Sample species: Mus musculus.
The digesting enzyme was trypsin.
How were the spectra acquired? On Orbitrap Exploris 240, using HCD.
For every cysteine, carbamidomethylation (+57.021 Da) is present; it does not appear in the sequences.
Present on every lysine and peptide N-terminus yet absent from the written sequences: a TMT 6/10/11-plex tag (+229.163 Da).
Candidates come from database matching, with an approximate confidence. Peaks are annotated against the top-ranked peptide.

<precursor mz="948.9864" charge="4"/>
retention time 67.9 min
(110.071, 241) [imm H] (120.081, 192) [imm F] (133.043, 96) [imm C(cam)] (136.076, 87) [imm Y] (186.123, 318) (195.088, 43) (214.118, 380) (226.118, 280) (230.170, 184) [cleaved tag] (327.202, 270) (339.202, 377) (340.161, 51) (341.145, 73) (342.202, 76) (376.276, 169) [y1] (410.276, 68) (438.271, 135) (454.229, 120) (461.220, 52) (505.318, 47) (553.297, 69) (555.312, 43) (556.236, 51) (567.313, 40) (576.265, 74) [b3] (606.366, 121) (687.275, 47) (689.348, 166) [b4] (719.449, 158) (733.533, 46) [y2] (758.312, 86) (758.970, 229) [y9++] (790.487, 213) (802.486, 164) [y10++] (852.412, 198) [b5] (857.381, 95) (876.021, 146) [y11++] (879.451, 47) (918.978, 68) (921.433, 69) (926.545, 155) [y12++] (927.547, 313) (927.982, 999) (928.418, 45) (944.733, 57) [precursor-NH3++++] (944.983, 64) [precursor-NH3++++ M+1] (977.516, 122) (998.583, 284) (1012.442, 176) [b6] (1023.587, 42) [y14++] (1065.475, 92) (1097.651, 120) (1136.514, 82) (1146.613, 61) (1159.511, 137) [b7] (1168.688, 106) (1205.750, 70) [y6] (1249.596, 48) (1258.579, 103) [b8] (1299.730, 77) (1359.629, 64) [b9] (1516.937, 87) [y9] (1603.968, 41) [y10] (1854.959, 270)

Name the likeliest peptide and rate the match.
{"GECLYCFVTLCDGHTFSPTLTEELKK": 0.99}

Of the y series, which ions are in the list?
y1, y2, y6, y9, y10, y11, y12 and y14.

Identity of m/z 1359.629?
m/z 1359.629 is due to b9, that is, the first 9 residues (GECLYCFVT), charge 1+.